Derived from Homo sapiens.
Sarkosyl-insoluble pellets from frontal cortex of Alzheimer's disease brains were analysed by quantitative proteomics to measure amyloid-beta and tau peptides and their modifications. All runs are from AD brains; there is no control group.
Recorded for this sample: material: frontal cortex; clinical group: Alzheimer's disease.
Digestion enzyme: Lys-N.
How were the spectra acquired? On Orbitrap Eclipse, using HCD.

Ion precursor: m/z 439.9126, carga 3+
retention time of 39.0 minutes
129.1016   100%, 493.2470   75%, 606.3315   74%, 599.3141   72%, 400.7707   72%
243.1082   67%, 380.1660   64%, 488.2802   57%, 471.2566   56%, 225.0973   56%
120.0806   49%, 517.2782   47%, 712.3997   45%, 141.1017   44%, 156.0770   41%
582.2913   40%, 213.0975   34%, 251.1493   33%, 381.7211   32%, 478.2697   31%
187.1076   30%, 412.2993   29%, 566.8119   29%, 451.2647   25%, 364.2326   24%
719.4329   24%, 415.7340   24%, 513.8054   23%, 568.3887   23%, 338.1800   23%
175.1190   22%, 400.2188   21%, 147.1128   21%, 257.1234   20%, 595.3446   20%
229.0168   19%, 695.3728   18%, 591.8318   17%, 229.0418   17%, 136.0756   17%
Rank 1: KDVGAQILLHSH
Posterior probability: 0.99
Mods: none
Formula: C58H96N18O17
Calculated monoisotopic mass: 1316.7201 Da
Precursor error: -3.1 ppm
Intensity explained: 54%
Bond coverage: 9 of 11
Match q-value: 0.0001
From protein: Cytosolic non-specific dipeptidase (CNDP2, Q96KP4)
Residues: 289-300
Residues whose order the peaks leave open: K1-V3
What each peak is: 156.0770 y1; 243.1082 y2; 380.1660 y3; 493.2470 y4; 606.3315 y5; 488.2802 y9^2; 400.2188 b4; 471.2566 b5; 599.3141 b6; 712.3997 b7; 225.0973 y2-H2O; 415.7340 y7-NH3^2; 582.2913 b6-NH3; 695.3728 b7-NH3; 251.1493 internal LH; 257.1234 internal GAQ; 338.1800 internal LHS; 364.2326 internal LLH; 451.2647 internal LLHS